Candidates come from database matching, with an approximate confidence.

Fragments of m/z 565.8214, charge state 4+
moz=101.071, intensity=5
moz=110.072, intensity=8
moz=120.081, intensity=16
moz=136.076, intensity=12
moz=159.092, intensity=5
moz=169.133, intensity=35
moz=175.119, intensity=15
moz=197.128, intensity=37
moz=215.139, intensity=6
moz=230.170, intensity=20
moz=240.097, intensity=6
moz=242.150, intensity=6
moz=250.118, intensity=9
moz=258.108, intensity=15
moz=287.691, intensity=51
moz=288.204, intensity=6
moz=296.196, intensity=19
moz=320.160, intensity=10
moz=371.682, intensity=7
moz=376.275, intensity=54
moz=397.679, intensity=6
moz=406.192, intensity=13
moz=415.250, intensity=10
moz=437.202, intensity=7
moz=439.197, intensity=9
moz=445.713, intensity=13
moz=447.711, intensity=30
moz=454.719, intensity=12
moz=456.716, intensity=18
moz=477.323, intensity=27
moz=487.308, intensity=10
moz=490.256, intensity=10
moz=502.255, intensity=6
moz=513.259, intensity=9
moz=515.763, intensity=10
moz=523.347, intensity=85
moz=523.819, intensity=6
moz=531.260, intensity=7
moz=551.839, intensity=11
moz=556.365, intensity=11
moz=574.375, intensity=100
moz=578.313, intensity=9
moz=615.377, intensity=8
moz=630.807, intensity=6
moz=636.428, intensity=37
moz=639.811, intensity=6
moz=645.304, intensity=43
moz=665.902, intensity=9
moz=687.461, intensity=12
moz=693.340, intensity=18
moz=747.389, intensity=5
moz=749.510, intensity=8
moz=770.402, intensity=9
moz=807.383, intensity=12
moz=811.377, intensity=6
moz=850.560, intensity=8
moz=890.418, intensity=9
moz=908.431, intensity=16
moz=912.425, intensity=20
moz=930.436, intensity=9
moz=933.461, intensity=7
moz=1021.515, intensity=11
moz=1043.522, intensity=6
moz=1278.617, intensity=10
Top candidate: [TMT6plex]-ANYDNTLQEPVVLPTK[TMT6plex] (prob. 0.99)
PTMs: a TMT 6/10/11-plex tag on the N-terminus and a TMT 6/10/11-plex tag on K16; Intensity explained: 39%; Bonds covered: 11 of 15; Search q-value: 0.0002; Protein: DNA gyrase subunit A (gyrA, A0A6P1ZJT4); Protein positions: 161-176; Taxon: Oceanidesulfovibrio marinus; Observed mass: 2259.256 Da; Order taken from the database: A1-N2, Q8-E9, P10-V12
Fragment ions: {"101.071": "imm(Q)", "136.076": "imm(Y)", "230.170": "whole tag", "287.691": "y3++", "296.196": "internal PVV", "376.275": "y1", "415.250": "b2", "477.323": "y2", "556.365": "y3-H2O", "574.375": "y3", "578.313": "b3", "687.461": "y4", "693.340": "b4", "807.383": "b5", "890.418": "b6-H2O", "908.431": "b6", "1021.515": "b7", "1278.617": "b9"}

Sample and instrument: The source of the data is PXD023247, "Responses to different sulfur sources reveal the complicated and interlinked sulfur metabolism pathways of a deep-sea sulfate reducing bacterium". The analysed material came from Oceanidesulfovibrio marinus. The sample: run type: fraction series; strain: CS1; material: cells. Proteins were subjected to digestion with trypsin. Data were collected with HCD fragmentation on Q Exactive Plus.